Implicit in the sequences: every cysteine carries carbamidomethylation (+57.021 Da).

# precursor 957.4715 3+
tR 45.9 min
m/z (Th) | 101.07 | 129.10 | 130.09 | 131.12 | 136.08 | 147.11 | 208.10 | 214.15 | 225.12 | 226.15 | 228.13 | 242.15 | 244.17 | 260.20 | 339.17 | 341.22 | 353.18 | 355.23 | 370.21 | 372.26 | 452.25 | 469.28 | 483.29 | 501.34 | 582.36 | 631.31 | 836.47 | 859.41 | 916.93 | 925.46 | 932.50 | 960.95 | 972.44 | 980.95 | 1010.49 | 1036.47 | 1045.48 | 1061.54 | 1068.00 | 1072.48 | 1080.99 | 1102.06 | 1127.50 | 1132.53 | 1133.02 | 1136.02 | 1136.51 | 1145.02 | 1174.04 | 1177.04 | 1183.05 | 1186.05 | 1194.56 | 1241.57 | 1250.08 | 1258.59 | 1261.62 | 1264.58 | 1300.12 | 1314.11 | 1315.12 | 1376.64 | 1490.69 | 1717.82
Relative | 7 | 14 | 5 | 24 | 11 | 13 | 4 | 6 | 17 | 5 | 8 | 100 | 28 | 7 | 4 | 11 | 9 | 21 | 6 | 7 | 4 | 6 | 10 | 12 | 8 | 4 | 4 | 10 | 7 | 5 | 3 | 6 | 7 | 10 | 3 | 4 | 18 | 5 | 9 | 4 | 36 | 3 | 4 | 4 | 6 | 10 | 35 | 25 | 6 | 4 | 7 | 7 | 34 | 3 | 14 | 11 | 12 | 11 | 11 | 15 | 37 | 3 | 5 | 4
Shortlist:
1. LQLQVQAEQDNLNDAEERCDQLIK: very strong
Modifications: only the fixed ones
Precursor error: +1.8 ppm
Explained intensity: 74%
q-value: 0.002
Protein match: Myosin-6 (MYH6, P13533)
Position in protein: 889-912
Measured neutral mass: 2869.393 Da
Assigned peaks: 101.07 [imm Q], 129.10 [y1-H2O], 130.09 [y1-NH3], 147.11 [y1], 214.15 [a2], 225.12 [b2-NH3], 228.13 [internal QV], 242.15 [b2], 260.20 [y2], 341.22 [internal LQV], 355.23 [b3], 370.21 [internal QLQ], 469.28 [internal QLQV], 483.29 [b4], 501.34 [y4], 582.36 [b5], 631.31 [y10 2+], 859.41 [y14 2+], 916.93 [y15 2+], 932.50 [y7], 972.44 [y16-NH3 2+], 980.95 [y16 2+], 1036.47 [y17-H2O 2+], 1045.48 [y17 2+], 1061.54 [y8], 1072.48 [y18-NH3 2+], 1080.99 [y18 2+], 1136.02 [y19-H2O 2+], 1136.51 [y19-NH3 2+], 1145.02 [y19 2+], 1186.05 [y20-NH3 2+], 1194.56 [y20 2+], 1250.08 [y21-NH3 2+], 1258.59 [y21 2+], 1261.62 [y10], 1315.12 [y22 2+], 1376.64 [y11], 1490.69 [y12], 1717.82 [y14]

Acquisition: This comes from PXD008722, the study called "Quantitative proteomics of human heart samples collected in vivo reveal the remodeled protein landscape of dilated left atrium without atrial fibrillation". This one is from Homo sapiens. Experimental condition: material: right atrium biopsy; clinical group: mitral valve regurgitation; fraction: 11. Protease: trypsin. Setup: Q Exactive, HCD.